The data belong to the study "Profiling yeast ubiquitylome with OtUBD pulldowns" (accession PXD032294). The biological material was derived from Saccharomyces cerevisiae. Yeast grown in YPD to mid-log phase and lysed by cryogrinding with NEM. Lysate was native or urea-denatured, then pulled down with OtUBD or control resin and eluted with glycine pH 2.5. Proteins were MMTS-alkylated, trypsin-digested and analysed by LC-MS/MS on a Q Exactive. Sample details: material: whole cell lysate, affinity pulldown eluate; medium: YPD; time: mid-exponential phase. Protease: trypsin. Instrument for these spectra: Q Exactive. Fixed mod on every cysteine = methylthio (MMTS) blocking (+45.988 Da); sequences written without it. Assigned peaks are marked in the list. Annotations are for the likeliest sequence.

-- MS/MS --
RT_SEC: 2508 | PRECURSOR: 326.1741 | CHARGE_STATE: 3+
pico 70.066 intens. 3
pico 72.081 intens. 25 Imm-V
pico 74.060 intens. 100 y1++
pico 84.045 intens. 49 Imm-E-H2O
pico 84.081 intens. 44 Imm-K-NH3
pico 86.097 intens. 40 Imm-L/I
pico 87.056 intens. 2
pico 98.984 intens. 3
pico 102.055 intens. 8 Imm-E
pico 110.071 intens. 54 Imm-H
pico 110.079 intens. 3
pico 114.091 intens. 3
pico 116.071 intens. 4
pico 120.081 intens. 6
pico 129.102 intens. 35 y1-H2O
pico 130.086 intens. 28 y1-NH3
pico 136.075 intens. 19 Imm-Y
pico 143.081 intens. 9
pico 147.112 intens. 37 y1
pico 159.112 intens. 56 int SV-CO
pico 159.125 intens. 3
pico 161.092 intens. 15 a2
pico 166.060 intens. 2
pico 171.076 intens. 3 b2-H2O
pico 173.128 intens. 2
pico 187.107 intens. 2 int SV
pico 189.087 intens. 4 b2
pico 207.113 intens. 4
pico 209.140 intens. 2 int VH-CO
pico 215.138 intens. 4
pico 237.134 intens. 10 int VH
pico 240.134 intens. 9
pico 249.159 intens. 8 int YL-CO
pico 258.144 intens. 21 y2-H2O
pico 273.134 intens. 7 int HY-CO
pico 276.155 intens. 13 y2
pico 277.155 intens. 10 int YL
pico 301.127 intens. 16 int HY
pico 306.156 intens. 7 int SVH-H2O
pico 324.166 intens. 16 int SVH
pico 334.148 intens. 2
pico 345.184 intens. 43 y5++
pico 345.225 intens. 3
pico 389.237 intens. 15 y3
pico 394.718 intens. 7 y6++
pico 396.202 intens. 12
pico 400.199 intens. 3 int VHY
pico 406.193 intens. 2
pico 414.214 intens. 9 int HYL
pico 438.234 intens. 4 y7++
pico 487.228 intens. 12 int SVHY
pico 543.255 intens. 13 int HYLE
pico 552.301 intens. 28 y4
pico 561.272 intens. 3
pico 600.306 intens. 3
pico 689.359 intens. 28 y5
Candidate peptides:
1. TSVHYLEK: confident
Modifications: none
Molecular formula: C44H69N11O14
Calculated mass: 975.5025 Da
Precursor error: -2.1 ppm
Explained intensity: 91%
Bond coverage: 7 of 7
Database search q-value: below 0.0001
Taxon: Saccharomyces cerevisiae
Order not fixed by the main ion series: none